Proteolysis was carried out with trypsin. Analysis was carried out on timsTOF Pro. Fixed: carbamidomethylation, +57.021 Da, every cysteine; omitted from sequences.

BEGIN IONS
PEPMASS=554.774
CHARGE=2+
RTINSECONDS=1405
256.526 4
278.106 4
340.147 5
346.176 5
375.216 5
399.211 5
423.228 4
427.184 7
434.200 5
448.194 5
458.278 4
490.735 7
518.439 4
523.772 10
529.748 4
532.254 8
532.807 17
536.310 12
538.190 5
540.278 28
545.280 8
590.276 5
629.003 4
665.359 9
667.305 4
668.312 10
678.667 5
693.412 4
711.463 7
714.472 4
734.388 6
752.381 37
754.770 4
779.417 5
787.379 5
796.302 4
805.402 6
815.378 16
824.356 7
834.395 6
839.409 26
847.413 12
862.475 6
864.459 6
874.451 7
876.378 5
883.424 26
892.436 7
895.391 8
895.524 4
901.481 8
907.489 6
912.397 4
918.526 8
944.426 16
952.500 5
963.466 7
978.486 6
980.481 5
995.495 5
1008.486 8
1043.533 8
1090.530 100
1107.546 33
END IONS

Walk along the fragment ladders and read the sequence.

The precursor, m/z 554.774 with charge state 2+, has neutral mass 1107.533 Da.

y ladder, read from the C-terminal end, beginning with water plus a proton (19.018):
y ion 423.228: +404.210 = residues left unassigned
y ion 536.310: +113.082 = L/I
y ion 665.359: +129.049 = E
y ion 752.381: +87.022 = S
y ion 883.424: +131.043 = M
y ion 980.481: +97.057 = P
Gap from the last y ion to MH+: 128.06 = Q

Putting the steps together: QPMSEL[404.210]. This is not a full sequence. Any L could be I.

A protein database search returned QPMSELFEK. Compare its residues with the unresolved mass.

- FEK: calculated 404.206, observed 404.210
Its calculated mass is 1107.527 Da, and the precursor gives 1107.533.

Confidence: 0.99
Peak annotations:
  423.228 y3
  490.735 y8++
  536.310 y4
  665.359 y5
  668.312 b6-H2O
  752.381 y6
  815.378 b7-H2O
  883.424 y7
  944.426 b8-H2O
  963.466 y8-NH3
  980.481 y8